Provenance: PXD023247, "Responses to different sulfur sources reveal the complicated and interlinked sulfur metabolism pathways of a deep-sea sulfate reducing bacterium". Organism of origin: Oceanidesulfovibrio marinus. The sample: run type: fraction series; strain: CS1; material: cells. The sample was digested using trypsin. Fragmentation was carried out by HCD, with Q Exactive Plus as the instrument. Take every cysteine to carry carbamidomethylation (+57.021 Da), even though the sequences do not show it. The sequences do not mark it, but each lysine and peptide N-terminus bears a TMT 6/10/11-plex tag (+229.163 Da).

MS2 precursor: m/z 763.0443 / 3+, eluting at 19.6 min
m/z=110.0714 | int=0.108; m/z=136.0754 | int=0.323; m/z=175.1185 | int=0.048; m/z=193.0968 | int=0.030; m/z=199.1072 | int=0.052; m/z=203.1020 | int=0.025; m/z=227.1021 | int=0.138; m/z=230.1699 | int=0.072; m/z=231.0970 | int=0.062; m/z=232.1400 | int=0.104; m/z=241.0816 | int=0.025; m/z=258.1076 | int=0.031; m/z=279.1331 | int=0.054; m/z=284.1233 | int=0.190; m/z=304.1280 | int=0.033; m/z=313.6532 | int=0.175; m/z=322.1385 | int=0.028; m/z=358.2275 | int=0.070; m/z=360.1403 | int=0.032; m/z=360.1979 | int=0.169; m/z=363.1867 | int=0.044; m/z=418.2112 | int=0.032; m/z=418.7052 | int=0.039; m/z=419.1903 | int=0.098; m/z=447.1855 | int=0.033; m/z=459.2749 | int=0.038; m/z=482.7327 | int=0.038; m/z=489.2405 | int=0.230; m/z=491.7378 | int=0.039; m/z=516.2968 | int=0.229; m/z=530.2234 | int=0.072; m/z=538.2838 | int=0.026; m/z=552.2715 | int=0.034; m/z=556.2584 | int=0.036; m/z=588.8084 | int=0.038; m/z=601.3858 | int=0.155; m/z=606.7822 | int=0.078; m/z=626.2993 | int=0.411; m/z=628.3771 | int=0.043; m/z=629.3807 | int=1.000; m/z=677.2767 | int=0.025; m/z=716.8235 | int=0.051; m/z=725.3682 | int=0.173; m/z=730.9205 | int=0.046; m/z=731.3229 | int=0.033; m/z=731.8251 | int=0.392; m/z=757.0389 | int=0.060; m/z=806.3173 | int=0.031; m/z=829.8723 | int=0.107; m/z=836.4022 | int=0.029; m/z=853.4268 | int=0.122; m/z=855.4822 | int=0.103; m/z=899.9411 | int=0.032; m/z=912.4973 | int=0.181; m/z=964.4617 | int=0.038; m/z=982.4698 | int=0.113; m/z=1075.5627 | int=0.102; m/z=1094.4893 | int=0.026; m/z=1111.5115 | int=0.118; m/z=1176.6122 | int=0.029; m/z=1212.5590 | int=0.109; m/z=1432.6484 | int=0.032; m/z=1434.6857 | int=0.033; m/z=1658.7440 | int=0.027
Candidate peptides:
1. QTGIPEGYTEEQVHEQGR: 99%
Theoretical neutral mass: 2286.1079 Da
Matched intensity: 86%
Taxon: Oceanidesulfovibrio marinus
Ion assignments:
m/z=110.0714 | int=0.108 | ann=imm. H; m/z=136.0754 | int=0.323 | ann=imm. Y; m/z=175.1185 | int=0.048 | ann=y1; m/z=193.0968 | int=0.030 | ann=unknown; m/z=199.1072 | int=0.052 | ann=int PE-28; m/z=203.1020 | int=0.025 | ann=int TE-28; m/z=227.1021 | int=0.138 | ann=int PE; m/z=230.1699 | int=0.072 | ann=intact tag; m/z=231.0970 | int=0.062 | ann=int TE; m/z=232.1400 | int=0.104 | ann=y2; m/z=241.0816 | int=0.025 | ann=unknown; m/z=258.1076 | int=0.031 | ann=int EQ; m/z=279.1331 | int=0.054 | ann=unknown; m/z=284.1233 | int=0.190 | ann=int PEG; m/z=304.1280 | int=0.033 | ann=int GYT-18; m/z=313.6532 | int=0.175 | ann=y5^2; m/z=322.1385 | int=0.028 | ann=int GYT; m/z=358.2275 | int=0.070 | ann=b1; m/z=360.1403 | int=0.032 | ann=int TEE; m/z=360.1979 | int=0.169 | ann=y3; m/z=363.1867 | int=0.044 | ann=y6^2; m/z=418.2112 | int=0.032 | ann=y7-18^2; m/z=418.7052 | int=0.039 | ann=y7-17^2; m/z=419.1903 | int=0.098 | ann=unknown; m/z=447.1855 | int=0.033 | ann=int PEGY; m/z=459.2749 | int=0.038 | ann=b2; m/z=482.7327 | int=0.038 | ann=y8-18^2; m/z=489.2405 | int=0.230 | ann=y4; m/z=491.7378 | int=0.039 | ann=y8^2; m/z=516.2968 | int=0.229 | ann=b3; m/z=530.2234 | int=0.072 | ann=unknown; m/z=538.2838 | int=0.026 | ann=unknown; m/z=552.2715 | int=0.034 | ann=unknown; m/z=556.2584 | int=0.036 | ann=y9^2; m/z=588.8084 | int=0.038 | ann=unknown; m/z=601.3858 | int=0.155 | ann=a4; m/z=606.7822 | int=0.078 | ann=y10^2; m/z=626.2993 | int=0.411 | ann=y5; m/z=628.3771 | int=0.043 | ann=unknown; m/z=629.3807 | int=1.000 | ann=b4; m/z=677.2767 | int=0.025 | ann=int PEGYTE; m/z=716.8235 | int=0.051 | ann=y12^2; m/z=725.3682 | int=0.173 | ann=y6; m/z=730.9205 | int=0.046 | ann=unknown; m/z=731.3229 | int=0.033 | ann=unknown; m/z=731.8251 | int=0.392 | ann=unknown; m/z=757.0389 | int=0.060 | ann=prec-18^3; m/z=806.3173 | int=0.031 | ann=unknown; m/z=829.8723 | int=0.107 | ann=y14^2; m/z=836.4022 | int=0.029 | ann=y7-17; m/z=853.4268 | int=0.122 | ann=y7; m/z=855.4822 | int=0.103 | ann=b6; m/z=899.9411 | int=0.032 | ann=b14^2; m/z=912.4973 | int=0.181 | ann=b7; m/z=964.4617 | int=0.038 | ann=b15^2; m/z=982.4698 | int=0.113 | ann=y8; m/z=1075.5627 | int=0.102 | ann=b8; m/z=1094.4893 | int=0.026 | ann=y9-17; m/z=1111.5115 | int=0.118 | ann=y9; m/z=1176.6122 | int=0.029 | ann=b9; m/z=1212.5590 | int=0.109 | ann=y10; m/z=1432.6484 | int=0.032 | ann=y12; m/z=1434.6857 | int=0.033 | ann=b11; m/z=1658.7440 | int=0.027 | ann=y14